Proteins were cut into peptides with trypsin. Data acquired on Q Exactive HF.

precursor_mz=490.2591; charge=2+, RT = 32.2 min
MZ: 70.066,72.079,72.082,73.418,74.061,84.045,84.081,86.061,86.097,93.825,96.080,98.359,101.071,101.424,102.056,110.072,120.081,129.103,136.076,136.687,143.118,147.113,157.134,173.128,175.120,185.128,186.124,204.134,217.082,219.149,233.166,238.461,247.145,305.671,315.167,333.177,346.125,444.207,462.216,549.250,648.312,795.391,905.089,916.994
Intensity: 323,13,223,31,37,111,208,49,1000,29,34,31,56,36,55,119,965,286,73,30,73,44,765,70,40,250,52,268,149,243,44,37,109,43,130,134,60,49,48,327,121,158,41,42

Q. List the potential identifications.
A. ALFVSEEGK (0.99)

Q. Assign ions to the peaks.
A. 72.082 = Imm-V, 84.045 = Imm-E-H2O, 84.081 = Imm-K-NH3, 86.097 = Imm-L/I, 102.056 = Imm-E, 120.081 = Imm-F, 129.103 = y1-H2O, 147.113 = y1, 157.134 = a2, 185.128 = b2, 186.124 = y2-H2O, 204.134 = y2, 217.082 = internal SE, 219.149 = internal FV-CO, 247.145 = internal FV, 315.167 = y3-H2O, 333.177 = y3, 346.125 = internal SEE, 444.207 = y4-H2O, 462.216 = y4, 549.250 = y5, 648.312 = y6, 795.391 = y7